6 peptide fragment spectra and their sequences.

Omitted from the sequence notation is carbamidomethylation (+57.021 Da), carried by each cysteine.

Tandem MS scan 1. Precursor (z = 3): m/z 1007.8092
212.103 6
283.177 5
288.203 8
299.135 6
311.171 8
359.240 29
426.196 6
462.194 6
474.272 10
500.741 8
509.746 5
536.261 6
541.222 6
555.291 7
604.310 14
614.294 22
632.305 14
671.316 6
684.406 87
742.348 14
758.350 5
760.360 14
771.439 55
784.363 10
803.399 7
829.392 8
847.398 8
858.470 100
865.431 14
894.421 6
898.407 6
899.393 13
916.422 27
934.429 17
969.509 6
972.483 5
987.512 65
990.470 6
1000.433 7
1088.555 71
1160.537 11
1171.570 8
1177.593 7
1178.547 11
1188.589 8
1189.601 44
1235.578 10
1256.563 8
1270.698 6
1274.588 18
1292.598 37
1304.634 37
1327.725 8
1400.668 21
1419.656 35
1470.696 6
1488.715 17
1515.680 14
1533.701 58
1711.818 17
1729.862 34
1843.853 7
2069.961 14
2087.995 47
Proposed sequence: GPGSYGIGASSPFGGPVNDDTTESSPLDAIR
ID confidence: 99%
Runners-up: none
Modifications: none
Calculated monoisotopic mass: 3020.3999 Da
Cleavages seen: 22 of 30
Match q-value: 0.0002
Source protein: Uncharacterized protein (SMACR_04596, A0A8S8ZYX4)
Organism: Sordaria macrospora
Observed mass: 3020.406 Da
Fragment matches: 858.470 [y8], 684.406 [y6], 1088.555 [y10], 987.512 [y9], 1533.701 [y14], 771.439 [y7], 2087.995 [y20], 1189.601 [y11], 1292.598 [b15], 1304.634 [y12], 1419.656 [y13], 359.240 [y3], 916.422 [b11-H2O], 614.294 [b7-H2O], 1274.588 [b15-H2O], 1711.818 [y16-H2O], 934.429 [b11], 1488.715 [b17], 1515.680 [y14-H2O], 2069.961 [y20-H2O], 760.360 [b9], 742.348 [b9-H2O], 632.305 [b7], 604.310 [a7], 1160.537 [b13-H2O], 1178.547 [b13], 474.272 [y4], 1235.578 [b14], 829.392 [b10-H2O], 847.398 [b10], 311.171 [int(PVN)], 288.203 [y2], 1843.853 [y18], 555.291 [int(PFGGPV)], 426.196 [int(PVND)], 671.316 [b8-H2O], 462.194 [b5], 212.103 [b3], 541.222 [int(PVNDD)], 969.509 [y9-H2O], 299.135 [b4], 1470.696 [b17-H2O], 758.350 [y14-H2O++]

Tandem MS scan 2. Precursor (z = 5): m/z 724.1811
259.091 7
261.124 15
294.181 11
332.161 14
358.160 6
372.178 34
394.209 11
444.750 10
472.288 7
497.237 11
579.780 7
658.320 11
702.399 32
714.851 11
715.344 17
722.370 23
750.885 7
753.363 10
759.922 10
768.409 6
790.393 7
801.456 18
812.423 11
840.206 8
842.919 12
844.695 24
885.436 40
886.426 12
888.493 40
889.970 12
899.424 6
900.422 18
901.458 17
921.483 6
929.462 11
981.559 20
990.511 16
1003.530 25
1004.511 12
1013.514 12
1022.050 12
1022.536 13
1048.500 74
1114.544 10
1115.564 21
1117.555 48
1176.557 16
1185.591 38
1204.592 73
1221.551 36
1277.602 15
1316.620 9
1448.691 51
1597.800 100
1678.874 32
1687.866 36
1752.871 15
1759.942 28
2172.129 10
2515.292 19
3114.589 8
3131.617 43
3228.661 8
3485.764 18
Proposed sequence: LEEIFNQVKPQVVVHTASPPAQSNDSVSHALFK
ID confidence: 90%
Runners-up: none
Modifications: none
Calculated monoisotopic mass: 3615.8685 Da
Cleavages seen: 12 of 32
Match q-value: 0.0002
Source protein: Sterol-4-alpha-carboxylate 3-dehydrogenase ERG26, decarboxylating (SMACR_04350, A0A8S9A1X7)
Organism: Sordaria macrospora
Observed mass: 3615.869 Da
Fragment matches: 1597.800 [y15], 1204.592 [y11], 1117.555 [y10], 888.493 [y8], 1687.866 [y31++], 372.178 [b3], 1678.874 [y31-H2O++], 702.399 [y6], 1003.530 [y9], 801.456 [y7], 3485.764 [y32-H2O], 842.919 [y16++], 294.181 [y2], 394.209 [int(PPAQ)], 658.320 [y12-NH3++], 444.750 [y8++], 3228.661 [y30-NH3], 3114.589 [y29-H2O], 790.393 [y15-H2O++], 259.091 [int(EE)], 750.885 [y14++]

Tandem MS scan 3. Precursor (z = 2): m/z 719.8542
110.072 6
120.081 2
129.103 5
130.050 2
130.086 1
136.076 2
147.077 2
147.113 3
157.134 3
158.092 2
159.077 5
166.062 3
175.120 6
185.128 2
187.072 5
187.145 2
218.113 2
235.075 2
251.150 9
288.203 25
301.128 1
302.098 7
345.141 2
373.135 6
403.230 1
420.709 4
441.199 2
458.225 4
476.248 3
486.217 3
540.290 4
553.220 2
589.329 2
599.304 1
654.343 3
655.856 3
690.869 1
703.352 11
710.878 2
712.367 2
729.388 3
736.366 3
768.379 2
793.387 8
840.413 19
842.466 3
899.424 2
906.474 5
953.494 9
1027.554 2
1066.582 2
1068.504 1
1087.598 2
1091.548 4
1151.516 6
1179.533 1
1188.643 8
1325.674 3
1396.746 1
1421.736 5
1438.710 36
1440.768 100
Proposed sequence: GEDALIHYHDLR
ID confidence: 99%
Runners-up: none
Modifications: none
Calculated monoisotopic mass: 1437.7001 Da
Cleavages seen: 10 of 11
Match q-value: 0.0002
Source protein: Major facilitator superfamily (MFS) profile domain-containing protein (SMACR_08346, A0A8S8ZNA1)
Organism: Sordaria macrospora
Observed mass: 1437.694 Da
Fragment matches: 1438.710 [parent], 288.203 [y2], 840.413 [y6], 703.352 [y5], 953.494 [y7], 302.098 [b3], 1151.516 [b10], 373.135 [b4], 110.072 [imm. H], 175.120 [y1], 159.077 [a2], 187.072 [b2], 458.225 [a5], 420.709 [y6++], 540.290 [y4], 736.366 [b7], 486.217 [b5], 136.076 [imm. Y], 345.141 [a4], 1066.582 [y8], 899.424 [b8], 158.092 [y1-NH3], 403.230 [y3], 599.304 [b6]

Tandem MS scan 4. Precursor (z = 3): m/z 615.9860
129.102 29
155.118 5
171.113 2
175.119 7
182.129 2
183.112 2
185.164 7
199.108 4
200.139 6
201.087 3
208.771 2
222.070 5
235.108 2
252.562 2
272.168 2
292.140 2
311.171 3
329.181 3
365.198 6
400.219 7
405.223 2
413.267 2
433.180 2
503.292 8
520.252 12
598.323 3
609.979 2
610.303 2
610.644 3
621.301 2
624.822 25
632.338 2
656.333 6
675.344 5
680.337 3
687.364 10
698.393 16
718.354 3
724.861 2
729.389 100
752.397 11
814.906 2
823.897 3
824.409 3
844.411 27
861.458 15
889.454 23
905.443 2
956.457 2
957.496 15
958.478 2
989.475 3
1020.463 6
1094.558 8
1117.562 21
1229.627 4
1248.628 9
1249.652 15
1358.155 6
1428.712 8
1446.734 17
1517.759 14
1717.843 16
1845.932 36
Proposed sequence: KAEAPTPGHLDPETVQR
ID confidence: 99%
Runners-up: none
Modifications: none
Calculated monoisotopic mass: 1844.9381 Da
Cleavages seen: 13 of 16
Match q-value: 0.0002
Source protein: MIF4G domain-containing protein (SMACR_02142, A0A8S8ZRA9)
Organism: Sordaria macrospora
Observed mass: 1844.936 Da
Fragment matches: 729.389 [y6], 844.411 [y7], 624.822 [y11++], 889.454 [b9], 1117.562 [b11], 1446.734 [y13], 1717.843 [y16], 861.458 [a9], 957.496 [y8], 1517.759 [y14], 520.252 [int(PGHLD)], 752.397 [b8], 1248.628 [y11], 1428.712 [y13-H2O], 1094.558 [y9], 503.292 [y4], 400.219 [b4], 175.119 [y1], 365.198 [y6++], 200.139 [b2], 675.344 [y12++], 199.108 [int(PT)], 598.323 [b6], 329.181 [b3], 823.897 [y15++], 311.171 [b3-H2O], 201.087 [int(AE)], 814.906 [y15-H2O++], 610.303 [parent-NH3+++], 405.223 [int(PGHL)], 632.338 [y5], 292.140 [int(PGH)], 171.113 [int(PT-CO)], 609.979 [parent-H2O+++], 183.112 [b2-NH3], 182.129 [b2-H2O]

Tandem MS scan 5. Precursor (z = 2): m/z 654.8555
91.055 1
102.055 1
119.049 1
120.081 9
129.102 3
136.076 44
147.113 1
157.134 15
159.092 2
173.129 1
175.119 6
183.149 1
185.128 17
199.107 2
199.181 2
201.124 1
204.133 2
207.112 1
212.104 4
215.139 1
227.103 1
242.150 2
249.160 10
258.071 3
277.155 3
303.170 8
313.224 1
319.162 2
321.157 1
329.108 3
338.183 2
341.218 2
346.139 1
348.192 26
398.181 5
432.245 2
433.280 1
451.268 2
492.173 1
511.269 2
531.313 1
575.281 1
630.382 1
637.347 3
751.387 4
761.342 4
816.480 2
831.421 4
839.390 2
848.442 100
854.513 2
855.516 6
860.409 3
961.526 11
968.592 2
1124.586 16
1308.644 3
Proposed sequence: ALYIPNWIYR
ID confidence: 99%
Runners-up: none
Modifications: none
Calculated monoisotopic mass: 1307.7026 Da
Cleavages seen: 8 of 9
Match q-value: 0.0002
Source protein: ER lumen protein-retaining receptor (SMACR_06761, A0A8S8ZRM2)
Organism: Sordaria macrospora
Observed mass: 1307.696 Da
Fragment matches: 848.442 [y6], 136.076 [imm. Y], 348.192 [b3], 185.128 [b2], 1124.586 [y8], 157.134 [a2], 961.526 [y7], 249.160 [int(LY-CO)], 175.119 [y1], 398.181 [int(PNW)], 751.387 [y5], 831.421 [y6-NH3], 212.104 [int(PN)], 637.347 [y4], 277.155 [int(LY)], 338.183 [y2], 451.268 [y3], 159.092 [imm. W], 511.269 [int(IPNW)], 321.157 [y2-NH3]

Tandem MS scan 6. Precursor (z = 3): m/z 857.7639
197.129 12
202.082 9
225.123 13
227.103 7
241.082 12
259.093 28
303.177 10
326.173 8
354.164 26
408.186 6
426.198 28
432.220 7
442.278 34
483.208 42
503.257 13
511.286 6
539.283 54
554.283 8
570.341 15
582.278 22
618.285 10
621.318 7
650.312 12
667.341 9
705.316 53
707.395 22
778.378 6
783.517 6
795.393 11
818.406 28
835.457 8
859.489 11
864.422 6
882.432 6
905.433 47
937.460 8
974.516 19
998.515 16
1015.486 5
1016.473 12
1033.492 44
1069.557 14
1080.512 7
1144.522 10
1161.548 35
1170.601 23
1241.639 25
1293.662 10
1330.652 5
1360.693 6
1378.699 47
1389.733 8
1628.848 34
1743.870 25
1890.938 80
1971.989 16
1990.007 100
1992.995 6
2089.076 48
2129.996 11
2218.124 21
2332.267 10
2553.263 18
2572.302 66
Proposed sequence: (-17.03)-QLEEVVFDHLHATAYQHQPLGR
ID confidence: 99%
Runners-up: none
Modifications: cyclisation to pyroglutamate on the N-terminus
Calculated monoisotopic mass: 2570.2666 Da
Cleavages seen: 17 of 21
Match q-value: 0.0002
Source protein: mitochondrial processing peptidase (SMACR_05811, A0A8S8ZMY7)
Organism: Sordaria macrospora
Observed mass: 2570.270 Da
Fragment matches: 1990.007 [y17], 1890.938 [y16], 2089.076 [y18], 1378.699 [y12], 483.208 [b4], 442.278 [y4], 1628.848 [y14], 259.093 [int(EE)], 354.164 [b3], 1743.870 [y15], 1241.639 [y11], 1170.601 [y10], 707.395 [y6], 582.278 [b5], 2218.124 [y19], 998.515 [y8], 1971.989 [y17-H2O], 570.341 [y5], 1069.557 [y9], 225.123 [b2], 241.082 [int(EE-H2O)], 197.129 [a2], 2129.996 [b18], 326.173 [a3], 835.457 [y7], 937.460 [y16-NH3++], 554.283 [a5], 621.318 [y11++], 1080.512 [b9], 778.378 [b14-H2O++], 1360.693 [y12-H2O], 1330.652 [b11]

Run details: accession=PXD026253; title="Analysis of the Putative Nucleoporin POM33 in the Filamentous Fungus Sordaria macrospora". The origin of the sample is Sordaria macrospora. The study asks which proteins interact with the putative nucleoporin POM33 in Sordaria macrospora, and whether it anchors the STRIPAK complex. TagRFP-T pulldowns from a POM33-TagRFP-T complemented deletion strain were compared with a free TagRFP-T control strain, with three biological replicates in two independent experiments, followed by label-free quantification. The protease used was trypsin. The measurements were made on Q Exactive HF. Processing: isotope clusters collapsed and converted to charge 1; other peaks left as measured.